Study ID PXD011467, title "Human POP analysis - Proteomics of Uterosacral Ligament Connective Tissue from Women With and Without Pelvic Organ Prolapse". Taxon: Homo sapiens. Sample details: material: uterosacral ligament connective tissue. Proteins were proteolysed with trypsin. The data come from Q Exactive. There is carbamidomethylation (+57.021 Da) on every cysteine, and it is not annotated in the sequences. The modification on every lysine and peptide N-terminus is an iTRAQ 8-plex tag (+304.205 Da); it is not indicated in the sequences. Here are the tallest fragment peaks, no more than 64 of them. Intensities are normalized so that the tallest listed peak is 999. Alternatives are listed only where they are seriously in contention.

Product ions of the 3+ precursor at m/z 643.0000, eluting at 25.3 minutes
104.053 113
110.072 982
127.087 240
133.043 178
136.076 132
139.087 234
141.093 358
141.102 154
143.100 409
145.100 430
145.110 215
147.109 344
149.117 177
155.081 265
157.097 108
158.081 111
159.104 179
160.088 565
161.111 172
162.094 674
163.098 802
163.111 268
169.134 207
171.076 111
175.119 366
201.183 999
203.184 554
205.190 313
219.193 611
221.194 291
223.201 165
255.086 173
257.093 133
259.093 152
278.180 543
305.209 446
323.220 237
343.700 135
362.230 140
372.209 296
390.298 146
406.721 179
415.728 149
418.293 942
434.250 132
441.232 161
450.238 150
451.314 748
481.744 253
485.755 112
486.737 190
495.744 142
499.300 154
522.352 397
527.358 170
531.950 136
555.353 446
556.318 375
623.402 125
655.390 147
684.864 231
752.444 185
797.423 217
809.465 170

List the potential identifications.
IHMGSCAENTAK
Probability: 98%

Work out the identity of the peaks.
imm M: 104.05
imm H: 110.07
imm C(cam): 133.04
b2++: 278.18
intact tag: 305.21
b3++: 343.70
b4++: 372.21
a1: 390.30
b5-H2O++: 406.72
b5++: 415.73
b1: 418.29
y1: 451.31
b6-H2O++: 486.74
b6++: 495.74
y2: 522.35
a2: 527.36
b2: 555.35
y3: 623.40

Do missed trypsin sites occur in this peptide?
No missed sites.

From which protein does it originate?
Acetyl-CoA acetyltransferase, mitochondrial (ACAT1, P24752), residues 191 to 202.

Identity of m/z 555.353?
The m/z 555.353 peak is b2, meaning the first 2 residues (IH), charge 1+.